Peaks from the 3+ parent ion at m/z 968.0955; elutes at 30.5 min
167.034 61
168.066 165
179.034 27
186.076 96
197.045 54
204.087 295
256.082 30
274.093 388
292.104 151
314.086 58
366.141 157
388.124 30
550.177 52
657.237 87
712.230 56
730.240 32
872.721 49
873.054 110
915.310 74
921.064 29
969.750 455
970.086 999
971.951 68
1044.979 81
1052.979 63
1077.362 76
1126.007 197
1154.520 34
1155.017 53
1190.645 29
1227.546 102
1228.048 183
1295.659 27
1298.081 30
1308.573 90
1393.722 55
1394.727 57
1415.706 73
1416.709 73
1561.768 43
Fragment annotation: no assignments
Candidates: unassigned
Neutral mass: 2901.265 Da

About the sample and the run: Sampled organism(s): Homo sapiens. The sample: extract: anti-MSLN affinity-purified shed MSLN, trypsin digest; fraction: pooled fractions. Cleaved with trypsin. Instrument for these spectra: Orbitrap Fusion.